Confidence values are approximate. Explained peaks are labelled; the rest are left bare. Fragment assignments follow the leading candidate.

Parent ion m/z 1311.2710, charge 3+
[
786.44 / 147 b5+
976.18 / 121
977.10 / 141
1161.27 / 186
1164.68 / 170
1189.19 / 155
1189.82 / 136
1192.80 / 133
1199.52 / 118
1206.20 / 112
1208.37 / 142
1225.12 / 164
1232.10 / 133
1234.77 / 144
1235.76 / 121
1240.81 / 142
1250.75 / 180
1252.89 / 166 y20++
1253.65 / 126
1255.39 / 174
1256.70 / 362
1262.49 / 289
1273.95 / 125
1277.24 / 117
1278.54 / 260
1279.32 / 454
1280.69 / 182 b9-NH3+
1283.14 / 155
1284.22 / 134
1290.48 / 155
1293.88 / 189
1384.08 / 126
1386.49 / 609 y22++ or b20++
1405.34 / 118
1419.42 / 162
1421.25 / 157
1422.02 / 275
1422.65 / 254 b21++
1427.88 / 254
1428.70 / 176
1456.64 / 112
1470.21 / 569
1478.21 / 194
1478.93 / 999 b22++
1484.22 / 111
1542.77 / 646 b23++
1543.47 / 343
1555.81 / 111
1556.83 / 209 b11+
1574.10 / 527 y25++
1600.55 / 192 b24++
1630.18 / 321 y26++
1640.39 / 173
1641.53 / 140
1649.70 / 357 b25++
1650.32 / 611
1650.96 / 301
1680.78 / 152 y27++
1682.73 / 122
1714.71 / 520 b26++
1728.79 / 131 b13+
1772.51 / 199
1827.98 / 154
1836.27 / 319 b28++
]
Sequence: [+229.1629]-DNLTLWTSDMQGDGEEQNK[+229.1629]EALQDVEDENQ with a sodium ion in place of a proton (+21.982 Da) (unlocalised) 0.40 / something unlisted 0.60
Precursor neutral mass: 3930.791 Da

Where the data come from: The specimen is from Homo sapiens. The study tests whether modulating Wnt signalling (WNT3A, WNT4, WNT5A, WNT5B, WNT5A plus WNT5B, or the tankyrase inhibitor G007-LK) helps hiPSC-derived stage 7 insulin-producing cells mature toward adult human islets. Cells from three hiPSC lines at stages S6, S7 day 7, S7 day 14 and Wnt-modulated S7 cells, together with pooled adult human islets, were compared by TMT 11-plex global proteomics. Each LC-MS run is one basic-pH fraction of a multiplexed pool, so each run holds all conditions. Sample conditions: run type: fraction series; material: hiPSC-derived pancreatic endocrine cells and adult pancreatic islets (mixed in TMT pool); extract: basic pH reversed-phase peptide fraction. Cleaved with trypsin. Acquisition details: instrument Orbitrap Fusion, fragmentation CID. The fragment scans are low resolution (about ±0.5 m/z).